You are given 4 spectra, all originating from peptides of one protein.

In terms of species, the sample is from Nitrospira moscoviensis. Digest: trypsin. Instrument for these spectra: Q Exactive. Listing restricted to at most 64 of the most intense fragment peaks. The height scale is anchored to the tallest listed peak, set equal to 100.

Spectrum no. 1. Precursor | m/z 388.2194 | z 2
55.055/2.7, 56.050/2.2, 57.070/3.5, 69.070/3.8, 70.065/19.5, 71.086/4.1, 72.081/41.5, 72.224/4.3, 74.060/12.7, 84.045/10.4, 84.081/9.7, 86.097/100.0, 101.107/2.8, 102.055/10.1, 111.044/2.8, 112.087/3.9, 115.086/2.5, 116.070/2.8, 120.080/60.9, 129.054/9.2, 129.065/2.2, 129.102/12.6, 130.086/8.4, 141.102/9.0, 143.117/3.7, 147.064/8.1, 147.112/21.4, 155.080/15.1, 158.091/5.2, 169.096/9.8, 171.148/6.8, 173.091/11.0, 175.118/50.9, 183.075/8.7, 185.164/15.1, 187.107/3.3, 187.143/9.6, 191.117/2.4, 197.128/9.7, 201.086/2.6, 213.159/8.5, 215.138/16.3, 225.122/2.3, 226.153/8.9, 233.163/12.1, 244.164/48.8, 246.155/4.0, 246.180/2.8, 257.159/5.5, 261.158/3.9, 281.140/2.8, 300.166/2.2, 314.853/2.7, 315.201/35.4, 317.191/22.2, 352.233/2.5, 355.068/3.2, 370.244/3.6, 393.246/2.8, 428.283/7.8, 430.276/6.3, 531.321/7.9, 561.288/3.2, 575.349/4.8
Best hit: EAFIAPK
Conf.: probable
Peak labels:
55.055/2.7 unknown, 56.050/2.2 unknown, 57.070/3.5 unknown, 69.070/3.8 unknown, 70.065/19.5 imm. P, 71.086/4.1 unknown, 72.081/41.5 unknown, 72.224/4.3 unknown, 74.060/12.7 unknown, 84.045/10.4 imm. E-H2O, 84.081/9.7 imm. K-NH3, 86.097/100.0 imm. L/I, 101.107/2.8 imm. K, 102.055/10.1 a1, 111.044/2.8 unknown, 112.087/3.9 unknown, 115.086/2.5 unknown, 116.070/2.8 unknown, 120.080/60.9 imm. F, 129.054/9.2 unknown, 129.065/2.2 unknown, 129.102/12.6 y1-H2O, 130.086/8.4 y1-NH3, 141.102/9.0 internal-AP-CO, 143.117/3.7 unknown, 147.064/8.1 unknown, 147.112/21.4 y1, 155.080/15.1 unknown, 158.091/5.2 unknown, 169.096/9.8 internal-AP, 171.148/6.8 unknown, 173.091/11.0 a2, 175.118/50.9 unknown, 183.075/8.7 b2-H2O, 185.164/15.1 unknown, 187.107/3.3 unknown, 187.143/9.6 unknown, 191.117/2.4 unknown, 197.128/9.7 unknown, 201.086/2.6 b2, 213.159/8.5 unknown, 215.138/16.3 unknown, 225.122/2.3 unknown, 226.153/8.9 y2-H2O, 233.163/12.1 internal-FI-CO, 244.164/48.8 y2, 246.155/4.0 unknown, 246.180/2.8 unknown, 257.159/5.5 unknown, 261.158/3.9 internal-FI, 281.140/2.8 unknown, 300.166/2.2 unknown, 314.853/2.7 unknown, 315.201/35.4 y3, 317.191/22.2 unknown, 352.233/2.5 unknown, 355.068/3.2 unknown, 370.244/3.6 unknown, 393.246/2.8 unknown, 428.283/7.8 y4, 430.276/6.3 unknown, 531.321/7.9 unknown, 561.288/3.2 unknown, 575.349/4.8 y5

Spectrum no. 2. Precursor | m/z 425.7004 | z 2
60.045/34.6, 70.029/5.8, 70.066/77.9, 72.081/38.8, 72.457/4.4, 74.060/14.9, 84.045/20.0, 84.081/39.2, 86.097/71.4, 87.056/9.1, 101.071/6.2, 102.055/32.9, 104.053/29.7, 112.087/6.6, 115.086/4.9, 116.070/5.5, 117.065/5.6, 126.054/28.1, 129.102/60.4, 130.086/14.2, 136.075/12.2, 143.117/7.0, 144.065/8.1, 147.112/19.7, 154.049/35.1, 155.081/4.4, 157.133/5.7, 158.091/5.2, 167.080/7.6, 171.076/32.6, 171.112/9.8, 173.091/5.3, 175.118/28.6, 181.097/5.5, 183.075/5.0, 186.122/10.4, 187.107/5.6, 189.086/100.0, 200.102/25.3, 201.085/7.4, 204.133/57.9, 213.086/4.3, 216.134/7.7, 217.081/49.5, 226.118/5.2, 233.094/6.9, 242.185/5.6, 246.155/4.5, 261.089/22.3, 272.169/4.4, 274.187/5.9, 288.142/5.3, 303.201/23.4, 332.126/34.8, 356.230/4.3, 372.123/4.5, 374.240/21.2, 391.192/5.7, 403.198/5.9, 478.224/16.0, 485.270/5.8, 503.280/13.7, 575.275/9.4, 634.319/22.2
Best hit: SEMEAVGK
Conf.: secure
Peak labels:
60.045/34.6 a1, 70.029/5.8 unknown, 70.066/77.9 unknown, 72.081/38.8 imm. V, 72.457/4.4 unknown, 74.060/14.9 unknown, 84.045/20.0 imm. E-H2O, 84.081/39.2 imm. K-NH3, 86.097/71.4 unknown, 87.056/9.1 unknown, 101.071/6.2 unknown, 102.055/32.9 imm. E, 104.053/29.7 imm. M, 112.087/6.6 unknown, 115.086/4.9 unknown, 116.070/5.5 unknown, 117.065/5.6 unknown, 126.054/28.1 unknown, 129.102/60.4 y1-H2O, 130.086/14.2 y1-NH3, 136.075/12.2 unknown, 143.117/7.0 unknown, 144.065/8.1 unknown, 147.112/19.7 y1, 154.049/35.1 unknown, 155.081/4.4 unknown, 157.133/5.7 unknown, 158.091/5.2 unknown, 167.080/7.6 unknown, 171.076/32.6 unknown, 171.112/9.8 unknown, 173.091/5.3 unknown, 175.118/28.6 unknown, 181.097/5.5 unknown, 183.075/5.0 unknown, 186.122/10.4 y2-H2O, 187.107/5.6 y2-NH3, 189.086/100.0 a2, 200.102/25.3 unknown, 201.085/7.4 unknown, 204.133/57.9 y2, 213.086/4.3 unknown, 216.134/7.7 unknown, 217.081/49.5 b2, 226.118/5.2 unknown, 233.094/6.9 unknown, 242.185/5.6 unknown, 246.155/4.5 unknown, 261.089/22.3 unknown, 272.169/4.4 unknown, 274.187/5.9 unknown, 288.142/5.3 unknown, 303.201/23.4 y3, 332.126/34.8 internal-MEA, 356.230/4.3 unknown, 372.123/4.5 unknown, 374.240/21.2 y4, 391.192/5.7 unknown, 403.198/5.9 unknown, 478.224/16.0 unknown, 485.270/5.8 y5-H2O, 503.280/13.7 y5, 575.275/9.4 unknown, 634.319/22.2 y6
Probably co-isolated: LKNPDEPSSER (3+), giving y1 175.118, b2 242.185, b3 356.230, y3 391.192, y4 478.224, y5 575.275

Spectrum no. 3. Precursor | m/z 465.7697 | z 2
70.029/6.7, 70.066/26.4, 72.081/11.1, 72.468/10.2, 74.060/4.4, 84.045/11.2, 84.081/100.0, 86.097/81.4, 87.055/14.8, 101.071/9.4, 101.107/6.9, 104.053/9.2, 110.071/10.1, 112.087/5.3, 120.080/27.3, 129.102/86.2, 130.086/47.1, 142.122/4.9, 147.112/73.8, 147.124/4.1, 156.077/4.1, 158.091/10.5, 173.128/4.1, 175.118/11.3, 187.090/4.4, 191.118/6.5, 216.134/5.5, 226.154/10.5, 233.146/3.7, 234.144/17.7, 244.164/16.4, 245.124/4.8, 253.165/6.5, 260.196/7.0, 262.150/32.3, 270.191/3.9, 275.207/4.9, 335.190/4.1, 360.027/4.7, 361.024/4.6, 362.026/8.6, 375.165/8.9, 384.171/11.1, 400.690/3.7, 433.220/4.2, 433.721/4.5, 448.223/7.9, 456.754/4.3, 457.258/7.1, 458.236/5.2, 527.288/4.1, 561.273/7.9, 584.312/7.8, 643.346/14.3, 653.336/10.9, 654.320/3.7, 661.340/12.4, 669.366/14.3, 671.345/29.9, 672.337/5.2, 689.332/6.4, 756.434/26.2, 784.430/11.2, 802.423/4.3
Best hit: LREQGSLK
Conf.: secure
Peak labels:
70.029/6.7 unknown, 70.066/26.4 unknown, 72.081/11.1 unknown, 72.468/10.2 unknown, 74.060/4.4 unknown, 84.045/11.2 imm. E-H2O, 84.081/100.0 imm. K-NH3, 86.097/81.4 imm. L/I, 87.055/14.8 unknown, 101.071/9.4 imm. Q, 101.107/6.9 imm. K, 104.053/9.2 unknown, 110.071/10.1 unknown, 112.087/5.3 imm. R-NH3, 120.080/27.3 unknown, 129.102/86.2 y1-H2O, 130.086/47.1 y1-NH3, 142.122/4.9 unknown, 147.112/73.8 y1, 147.124/4.1 unknown, 156.077/4.1 unknown, 158.091/10.5 unknown, 173.128/4.1 unknown, 175.118/11.3 unknown, 187.090/4.4 unknown, 191.118/6.5 unknown, 216.134/5.5 unknown, 226.154/10.5 unknown, 233.146/3.7 unknown, 234.144/17.7 unknown, 244.164/16.4 unknown, 245.124/4.8 unknown, 253.165/6.5 b2-NH3, 260.196/7.0 y2, 262.150/32.3 unknown, 270.191/3.9 b2, 275.207/4.9 unknown, 335.190/4.1 unknown, 360.027/4.7 unknown, 361.024/4.6 unknown, 362.026/8.6 unknown, 375.165/8.9 unknown, 384.171/11.1 unknown, 400.690/3.7 unknown, 433.220/4.2 unknown, 433.721/4.5 unknown, 448.223/7.9 unknown, 456.754/4.3 unknown, 457.258/7.1 precursor-NH3^2, 458.236/5.2 unknown, 527.288/4.1 b4, 561.273/7.9 unknown, 584.312/7.8 b5, 643.346/14.3 a6, 653.336/10.9 b6-H2O, 654.320/3.7 b6-NH3, 661.340/12.4 unknown, 669.366/14.3 unknown, 671.345/29.9 b6, 672.337/5.2 unknown, 689.332/6.4 unknown, 756.434/26.2 a7, 784.430/11.2 b7, 802.423/4.3 unknown

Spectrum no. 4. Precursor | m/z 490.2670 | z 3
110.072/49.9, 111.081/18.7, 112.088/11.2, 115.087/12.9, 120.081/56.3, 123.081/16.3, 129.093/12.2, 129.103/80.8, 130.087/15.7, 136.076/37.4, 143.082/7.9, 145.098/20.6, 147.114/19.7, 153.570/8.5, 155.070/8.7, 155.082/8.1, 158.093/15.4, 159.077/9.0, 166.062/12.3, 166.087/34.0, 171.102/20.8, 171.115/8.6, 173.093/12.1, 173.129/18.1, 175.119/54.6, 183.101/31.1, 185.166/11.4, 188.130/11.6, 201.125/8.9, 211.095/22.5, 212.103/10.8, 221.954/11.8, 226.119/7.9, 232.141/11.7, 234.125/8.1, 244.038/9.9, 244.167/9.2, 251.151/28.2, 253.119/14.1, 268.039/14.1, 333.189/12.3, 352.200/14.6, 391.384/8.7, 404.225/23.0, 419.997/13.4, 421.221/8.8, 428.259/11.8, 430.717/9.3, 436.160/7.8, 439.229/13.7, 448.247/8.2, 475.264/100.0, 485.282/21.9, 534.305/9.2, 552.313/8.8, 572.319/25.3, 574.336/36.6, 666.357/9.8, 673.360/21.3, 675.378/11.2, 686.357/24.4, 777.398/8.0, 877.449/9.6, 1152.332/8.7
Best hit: LHTSLNQTVAATGR
Conf.: secure
Peak labels:
110.072/49.9 imm. H, 111.081/18.7 unknown, 112.088/11.2 imm. R-NH3, 115.087/12.9 unknown, 120.081/56.3 unknown, 123.081/16.3 unknown, 129.093/12.2 unknown, 129.103/80.8 unknown, 130.087/15.7 unknown, 136.076/37.4 unknown, 143.082/7.9 unknown, 145.098/20.6 unknown, 147.114/19.7 unknown, 153.570/8.5 unknown, 155.070/8.7 unknown, 155.082/8.1 unknown, 158.093/15.4 y1-NH3, 159.077/9.0 unknown, 166.062/12.3 unknown, 166.087/34.0 unknown, 171.102/20.8 unknown, 171.115/8.6 unknown, 173.093/12.1 unknown, 173.129/18.1 unknown, 175.119/54.6 y1, 183.101/31.1 unknown, 185.166/11.4 unknown, 188.130/11.6 unknown, 201.125/8.9 unknown, 211.095/22.5 unknown, 212.103/10.8 unknown, 221.954/11.8 unknown, 226.119/7.9 unknown, 232.141/11.7 y2, 234.125/8.1 unknown, 244.038/9.9 unknown, 244.167/9.2 unknown, 251.151/28.2 b2, 253.119/14.1 unknown, 268.039/14.1 unknown, 333.189/12.3 y3, 352.200/14.6 b3, 391.384/8.7 unknown, 404.225/23.0 y4, 419.997/13.4 unknown, 421.221/8.8 b4-H2O, 428.259/11.8 unknown, 430.717/9.3 unknown, 436.160/7.8 unknown, 439.229/13.7 b4, 448.247/8.2 unknown, 475.264/100.0 y5, 485.282/21.9 unknown, 534.305/9.2 b5-H2O, 552.313/8.8 b5, 572.319/25.3 unknown, 574.336/36.6 y6, 666.357/9.8 b6, 673.360/21.3 unknown, 675.378/11.2 y7, 686.357/24.4 unknown, 777.398/8.0 b7-NH3, 877.449/9.6 b8-H2O, 1152.332/8.7 unknown

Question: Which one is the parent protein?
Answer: DNA polymerase I (polA, A0A0K2GIU7).

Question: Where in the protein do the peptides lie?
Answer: LREQGSLK (464-471), LHTSLNQTVAATGR (601-614), EAFIAPK (637-643), SEMEAVGK (848-855).

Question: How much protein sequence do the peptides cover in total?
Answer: Together they cover 37 out of 878 residues (4%).